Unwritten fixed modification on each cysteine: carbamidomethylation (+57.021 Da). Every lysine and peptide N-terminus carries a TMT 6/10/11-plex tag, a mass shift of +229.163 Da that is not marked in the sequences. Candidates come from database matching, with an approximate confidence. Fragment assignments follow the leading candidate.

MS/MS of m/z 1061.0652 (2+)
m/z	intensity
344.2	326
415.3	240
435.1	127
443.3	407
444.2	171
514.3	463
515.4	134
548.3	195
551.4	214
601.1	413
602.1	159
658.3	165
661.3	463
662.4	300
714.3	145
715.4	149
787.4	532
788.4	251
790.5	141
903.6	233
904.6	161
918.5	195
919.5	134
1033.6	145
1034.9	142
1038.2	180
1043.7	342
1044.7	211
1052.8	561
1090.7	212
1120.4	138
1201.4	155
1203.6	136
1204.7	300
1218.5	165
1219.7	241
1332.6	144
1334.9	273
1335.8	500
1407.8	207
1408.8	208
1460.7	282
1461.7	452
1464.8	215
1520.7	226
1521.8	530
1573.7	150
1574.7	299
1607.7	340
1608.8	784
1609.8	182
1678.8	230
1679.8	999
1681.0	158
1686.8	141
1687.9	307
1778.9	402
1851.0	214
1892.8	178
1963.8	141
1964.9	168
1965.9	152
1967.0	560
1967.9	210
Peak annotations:
| m/z | ion |
|---|---|
| 435.1 | y3 |
| 548.3 | y4 |
| 661.3 | y5 |
| 790.5 | y6 |
| 903.6 | y7 |
| 1203.6 | y10 |
| 1334.9 | y11 |
| 1520.7 | y13 |
| 1607.7 | y14 |
| 1678.8 | y15 |
| 344.2 | b1 |
| 443.3 | b2 |
| 514.3 | b3 |
| 658.3 | b5 |
| 787.4 | b6 |
| 918.5 | b7 |
| 1218.5 | b10 |
| 1460.7 | b12 |
| 1573.7 | b13 |
| 1686.8 | b14 |
| 415.3 | a2 |
| 515.4 | b3 13C |
| 788.4 | b6 13C |
| 904.6 | y7 13C |
| 919.5 | b7 13C |
Peptide call: NVASGEMNSVLEILYPR (99%)
Formula: C90[13C]4H154N23[15N]O29S | Calculated monoisotopic mass: 2120.1139 Da | Precursor error: +0.9 ppm | Intensity explained: 35% | Bond coverage: 12 of 16 | Protein: Cartilage acidic protein 1 (CRTAC1, Q9NQ79) | Protein's organism: Homo sapiens

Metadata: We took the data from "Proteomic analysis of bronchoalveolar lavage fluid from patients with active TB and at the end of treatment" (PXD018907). Sample organism: Homo sapiens. Recorded for this sample: material: bronchoalveolar lavage fluid supernatant; mixed groups: active TB pretreatment and end of treatment in one TMT set; extract: albumin and IgG depleted, C18 StageTip fractionated peptides; fraction: fraction 7. Protease for the digest: trypsin. Instrument = Orbitrap Fusion Lumos; fragmentation = CID. Low-resolution MS/MS; allow 0.5 m/z on fragment masses.